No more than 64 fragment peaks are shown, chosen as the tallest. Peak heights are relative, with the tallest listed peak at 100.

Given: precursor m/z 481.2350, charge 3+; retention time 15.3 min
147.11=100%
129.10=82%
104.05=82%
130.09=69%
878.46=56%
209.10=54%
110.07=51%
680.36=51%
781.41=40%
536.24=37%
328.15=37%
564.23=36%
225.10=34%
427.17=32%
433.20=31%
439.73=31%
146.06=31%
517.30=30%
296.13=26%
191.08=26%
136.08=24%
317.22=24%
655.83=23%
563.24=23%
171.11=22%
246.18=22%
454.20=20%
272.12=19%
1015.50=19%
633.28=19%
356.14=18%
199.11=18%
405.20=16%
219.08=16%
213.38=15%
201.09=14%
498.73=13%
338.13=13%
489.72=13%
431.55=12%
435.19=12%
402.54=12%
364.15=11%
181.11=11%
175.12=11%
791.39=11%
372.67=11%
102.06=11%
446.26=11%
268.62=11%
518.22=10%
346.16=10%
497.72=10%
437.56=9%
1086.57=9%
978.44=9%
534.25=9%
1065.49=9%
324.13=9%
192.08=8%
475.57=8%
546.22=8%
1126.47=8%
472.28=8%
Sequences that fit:
1) MSHAHPTYAEAVK: 99%
Modified residues: none
Precursor error: +0.8 ppm
Share of listed intensity explained: 82%
Cleavages seen: 12 of 12
Measured neutral mass: 1440.683 Da
Peak identities: 147.11 is y1 +K, 246.18 is y2 +V, 317.22 is y3 +A, 446.26 is y4 +E, 517.30 is y5 +A, 680.36 is y6 +Y, 781.41 is y7 +T, 878.46 is y8 +P, 439.73 is y8++, 1086.57 is y10 +AH, 655.83 is y12++ +SH, 437.56 is y12+++, 219.08 is b2 +MS, 356.14 is b3 +H, 427.17 is b4 +A, 564.23 is b5 +H, 498.73 is b9++, 563.24 is b10++ +E, 129.10 is y1-H2O, 130.09 is y1-NH3, 338.13 is b3-H2O, 546.22 is b5-H2O, 372.67 is b7-H2O++, 454.20 is b8-H2O++, 489.72 is b9-H2O++, 191.08 is a2, 536.24 is a5, 171.11 is int AV, 181.11 is int HA-CO, 199.11 is int PT, 201.09 is int AE, 209.10 is int HA, 225.10 is int SH, 272.12 is int AEA, 296.13 is int SHA, 346.16 is int HAH, 364.15 is int YAE, 433.20 is int SHAH, 435.19 is int YAEA, 102.06 is imm E, 104.05 is imm M, 110.07 is imm H, 136.08 is imm Y

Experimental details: Organism of origin: Maribacter sp. MAR_2009_72. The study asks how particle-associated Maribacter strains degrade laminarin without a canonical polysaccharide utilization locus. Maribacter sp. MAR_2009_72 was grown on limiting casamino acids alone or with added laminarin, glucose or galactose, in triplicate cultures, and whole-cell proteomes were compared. The protein sample was treated with trypsin for digestion. Peptides were fragmented with HCD and the spectra were recorded on Q Exactive HF.